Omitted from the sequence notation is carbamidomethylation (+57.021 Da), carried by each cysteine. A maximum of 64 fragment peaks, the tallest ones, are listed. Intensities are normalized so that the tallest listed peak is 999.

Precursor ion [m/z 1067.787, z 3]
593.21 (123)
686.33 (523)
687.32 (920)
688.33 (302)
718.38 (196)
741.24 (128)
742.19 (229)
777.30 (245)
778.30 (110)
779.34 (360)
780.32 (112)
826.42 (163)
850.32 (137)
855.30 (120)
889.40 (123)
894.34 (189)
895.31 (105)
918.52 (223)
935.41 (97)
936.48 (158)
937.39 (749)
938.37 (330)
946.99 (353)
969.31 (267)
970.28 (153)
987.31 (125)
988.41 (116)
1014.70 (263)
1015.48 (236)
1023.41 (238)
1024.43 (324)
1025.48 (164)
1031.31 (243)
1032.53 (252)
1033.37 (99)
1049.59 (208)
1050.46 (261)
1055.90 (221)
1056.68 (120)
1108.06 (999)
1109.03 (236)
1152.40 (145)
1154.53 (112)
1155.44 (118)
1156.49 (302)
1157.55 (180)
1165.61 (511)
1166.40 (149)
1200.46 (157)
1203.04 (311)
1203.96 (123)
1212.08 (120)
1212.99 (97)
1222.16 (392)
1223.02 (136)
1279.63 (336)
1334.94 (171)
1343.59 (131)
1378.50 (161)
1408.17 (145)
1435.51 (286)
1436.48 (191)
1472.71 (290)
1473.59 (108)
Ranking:
  QEEEQDLDGEK(+8.01)GPSSEGPEEEDGEGFSFK(+8.01): firm, 99%
Molecular formula: C120[13C]12H193N29[15N]4O59
Theoretical neutral mass: 3200.3400 Da
Bonds covered: 17 of 28
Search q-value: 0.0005
Source protein: Matrix-remodeling-associated protein 7 (MXRA7, P84157)
Precursor neutral mass: 3200.339 Da
Annotation: 593.21 [y5], 718.38 [y13++], 741.24 [b6-H2O], 742.19 [b6-NH3], 779.34 [y7], 780.32 [y7 isotope], 826.42 [y15++], 855.30 [b7-NH3], 894.34 [y8], 895.31 [y8 isotope], 918.52 [y17++], 946.99 [y18++], 969.31 [b8-H2O], 970.28 [b8-H2O isotope], 987.31 [b8], 1023.41 [y9], 1108.06 [y21++], 1152.40 [y10], 1154.53 [b21++], 1155.44 [b10-H2O], 1156.49 [b10-NH3 or y22-H2O++], 1165.61 [y22++], 1203.04 [b22-H2O++], 1212.08 [b22++], 1222.16 [y23++], 1279.63 [y24++], 1343.59 [y25++], 1378.50 [y12], 1408.17 [y26++], 1435.51 [y13], 1436.48 [y13 isotope], 1472.71 [y27++]

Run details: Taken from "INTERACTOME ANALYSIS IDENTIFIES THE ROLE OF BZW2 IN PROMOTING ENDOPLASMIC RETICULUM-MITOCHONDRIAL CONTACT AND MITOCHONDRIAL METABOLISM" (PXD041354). The sample analysed here came from Homo sapiens. Conditions of this sample: strain: HEK293; material: cells; genotype: stable BZW2 expression; extract: anti-FLAG immunoprecipitation. Proteins were digested with trypsin. Acquisition: CID on Orbitrap Fusion. Fragment masses are of low resolution, good to about 0.5 m/z.